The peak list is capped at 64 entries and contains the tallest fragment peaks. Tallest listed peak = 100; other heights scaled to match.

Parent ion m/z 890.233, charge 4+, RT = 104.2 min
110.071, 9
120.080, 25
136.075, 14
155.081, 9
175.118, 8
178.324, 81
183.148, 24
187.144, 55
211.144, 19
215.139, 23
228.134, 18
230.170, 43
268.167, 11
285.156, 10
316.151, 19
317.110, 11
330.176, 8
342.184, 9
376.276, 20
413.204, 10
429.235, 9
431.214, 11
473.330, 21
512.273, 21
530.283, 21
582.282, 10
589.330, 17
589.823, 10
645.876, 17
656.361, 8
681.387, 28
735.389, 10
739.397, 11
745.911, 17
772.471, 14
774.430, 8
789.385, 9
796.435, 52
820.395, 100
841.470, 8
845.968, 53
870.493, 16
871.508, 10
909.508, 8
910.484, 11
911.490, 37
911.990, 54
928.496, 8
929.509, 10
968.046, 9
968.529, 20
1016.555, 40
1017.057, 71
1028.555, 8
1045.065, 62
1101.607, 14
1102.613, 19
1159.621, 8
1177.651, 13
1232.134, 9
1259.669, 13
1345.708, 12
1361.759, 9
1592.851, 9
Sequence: TITDVINIGIGGSDLGPLMVTEALK(tmt)PYSSGGPR [0.99]
Mods: a TMT 6/10/11-plex tag on K25
Calculated monoisotopic mass: 3556.9014 Da
Share of listed intensity explained: 73%
Bond coverage: 17 of 32
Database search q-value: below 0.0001
Protein match: Glucose-6-phosphate isomerase (GPI, P06744)
Observed mass: 3556.903 Da
Order not fixed by the main ion series: T1-I2, T3-D4, I6-I8, G9-I10, G11-D14, P17-L18, P26-P32
Marked peaks:
y8: 820.395
y17 2+ iso1: 1017.057
y18 2+: 1045.065
a2: 187.144
y15 2+ iso1: 911.990
y14 2+: 845.968
y13 2+: 796.435
cleaved tag: 230.170
y17 2+: 1016.555
y15 2+: 911.490
y11 2+: 681.387
internal-PL-CO: 183.148
b2: 215.139
b5: 530.283
b5-H2O: 512.273
internal-PL: 211.144
internal-TDV: 316.151
internal-IN: 228.134
y10 2+: 645.876
y12 2+: 745.911
y9 2+: 589.330
b8: 870.493
y19 2+: 1101.607
Imm-Y: 136.075
y9: 1177.651
y23 2+: 1259.669
b7-H2O: 739.397
internal-GGSD: 317.110
b9-NH3: 910.484
internal-LGP: 268.167
b4: 431.214
b4-H2O: 413.204
internal-NIG: 285.156
y11: 1361.759
internal-GP: 155.081
internal-ITDV: 429.235
internal-PLM: 342.184
b9-H2O: 909.508
y1: 175.118

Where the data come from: The sample was sourced from Homo sapiens. The sample: material: cultured cells. The protein sample was treated with trypsin for digestion. Spectra were recorded on Orbitrap Fusion Lumos using HCD fragmentation.